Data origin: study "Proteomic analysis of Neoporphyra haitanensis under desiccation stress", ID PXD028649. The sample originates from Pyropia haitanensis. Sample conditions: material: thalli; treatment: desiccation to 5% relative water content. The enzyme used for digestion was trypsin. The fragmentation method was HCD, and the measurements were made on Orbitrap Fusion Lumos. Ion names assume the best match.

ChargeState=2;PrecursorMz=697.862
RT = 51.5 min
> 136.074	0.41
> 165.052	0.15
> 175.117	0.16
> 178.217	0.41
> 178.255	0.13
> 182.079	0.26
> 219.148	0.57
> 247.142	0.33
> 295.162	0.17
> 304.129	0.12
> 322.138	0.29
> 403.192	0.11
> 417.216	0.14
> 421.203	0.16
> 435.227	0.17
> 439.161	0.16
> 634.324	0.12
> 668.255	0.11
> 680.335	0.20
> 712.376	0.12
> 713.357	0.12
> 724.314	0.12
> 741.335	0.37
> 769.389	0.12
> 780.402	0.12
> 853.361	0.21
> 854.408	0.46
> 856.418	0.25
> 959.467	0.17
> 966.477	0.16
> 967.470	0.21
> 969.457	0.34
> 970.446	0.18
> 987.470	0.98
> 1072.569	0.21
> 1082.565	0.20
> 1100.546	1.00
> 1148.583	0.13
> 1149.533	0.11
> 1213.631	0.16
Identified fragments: 182.08 = y1 +Y | 295.16 = y2 +I | 1148.58 = y11 | 247.14 = b2 +FV | 712.38 = b7 | 769.39 = b8 +G | 856.42 = b9 +S | 987.47 = b10 +M | 1100.55 = b11 +L | 1213.63 = b12 +I | 969.46 = b10-H2O | 219.15 = a2 | 959.47 = a10 | 136.07 = Imm-Y
Proposed sequence: FVLSAGHGSMLIY
Conf.: very strong
Lower-ranked matches: n/a
Modifications: none; Elemental formula: C65H99N15O17S; Calculated monoisotopic mass: 1393.7064 Da; Intensity explained: 51%; Backbone bonds with an ion: 7 of 12; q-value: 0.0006